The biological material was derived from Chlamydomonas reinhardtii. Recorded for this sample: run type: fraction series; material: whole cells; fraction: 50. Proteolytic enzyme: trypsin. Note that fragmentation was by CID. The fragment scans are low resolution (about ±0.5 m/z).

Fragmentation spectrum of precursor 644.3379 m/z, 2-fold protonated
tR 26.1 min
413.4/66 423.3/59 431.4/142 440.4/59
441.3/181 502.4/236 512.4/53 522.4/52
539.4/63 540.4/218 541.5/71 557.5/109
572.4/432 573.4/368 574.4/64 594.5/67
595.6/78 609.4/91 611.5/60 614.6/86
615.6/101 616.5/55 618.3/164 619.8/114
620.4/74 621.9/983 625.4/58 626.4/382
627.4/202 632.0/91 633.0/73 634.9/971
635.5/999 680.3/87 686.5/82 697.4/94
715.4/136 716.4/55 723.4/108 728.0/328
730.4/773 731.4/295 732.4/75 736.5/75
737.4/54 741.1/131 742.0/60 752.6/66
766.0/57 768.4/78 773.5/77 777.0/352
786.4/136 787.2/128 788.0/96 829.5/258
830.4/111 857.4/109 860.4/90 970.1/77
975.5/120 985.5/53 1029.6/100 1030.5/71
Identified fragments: 413.4 y3-H2O, 431.4 y3, 502.4 y4, 635.5 parent-H2O++, 686.5 y6, 697.4 b8-H2O, 715.4 b8, 716.4 b8 13C, 768.4 b9-H2O, 773.5 y7, 786.4 b9, 857.4 b10, 860.4 y8, 975.5 y9, 985.5 b11
Candidate sequences:
  GAALDSSLAAQQR (prob. 0.99)
Calculated mass: 1286.6579 Da
Precursor mass error: +2.6 ppm
Bonds covered: 8 of 12
Taxon: Chlamydomonas reinhardtii
Measured neutral mass: 1286.661 Da
Residues the ladder does not order: G1-L4, Q12-R13